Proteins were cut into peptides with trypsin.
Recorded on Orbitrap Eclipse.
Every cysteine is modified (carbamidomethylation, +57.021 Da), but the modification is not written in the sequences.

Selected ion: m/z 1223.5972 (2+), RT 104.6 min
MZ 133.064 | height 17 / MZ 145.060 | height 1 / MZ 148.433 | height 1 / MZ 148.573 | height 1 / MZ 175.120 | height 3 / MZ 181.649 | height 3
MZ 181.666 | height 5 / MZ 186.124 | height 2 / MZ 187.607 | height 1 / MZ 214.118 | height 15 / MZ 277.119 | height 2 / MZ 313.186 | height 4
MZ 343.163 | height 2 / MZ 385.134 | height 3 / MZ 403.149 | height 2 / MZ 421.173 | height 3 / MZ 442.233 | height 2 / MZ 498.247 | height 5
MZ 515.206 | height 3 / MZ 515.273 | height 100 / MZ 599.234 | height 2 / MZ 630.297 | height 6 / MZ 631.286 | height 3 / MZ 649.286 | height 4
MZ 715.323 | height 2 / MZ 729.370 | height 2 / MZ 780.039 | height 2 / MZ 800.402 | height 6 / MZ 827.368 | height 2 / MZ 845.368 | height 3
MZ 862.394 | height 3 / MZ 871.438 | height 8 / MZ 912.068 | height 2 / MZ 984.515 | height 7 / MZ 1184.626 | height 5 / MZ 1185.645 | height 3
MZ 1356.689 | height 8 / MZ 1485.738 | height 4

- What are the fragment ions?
  - internal-SG, 145.06
- y1, 175.12
- a2, 186.12
- b2, 214.12
- internal-EF, 277.12
- b3, 313.19
- internal-NVE, 343.16
- internal-SGEF, 421.17
- b4, 442.23
- y4-NH3, 498.25
- y4, 515.27
- y5, 630.30
- b7, 715.32
- y6, 729.37
- y7, 800.40
- b8-NH3, 845.37
- b8, 862.39
- y8, 871.44
- y9, 984.52
- y11, 1184.63
- y13, 1356.69
- y14, 1485.74

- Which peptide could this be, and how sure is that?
  #1 VNVESGEFVEGDTVIAAVDPGWR (0.99)

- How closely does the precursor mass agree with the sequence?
  Calculated m/z 1223.5979 implies an error of -0.6 ppm.

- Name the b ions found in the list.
  b2, b3, b4, b7 and b8.

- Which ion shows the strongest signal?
  Ion: y4. m/z: 515.273. Corresponds to the last 4 residues (PGWR), charge 1+.

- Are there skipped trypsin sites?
  No site was missed.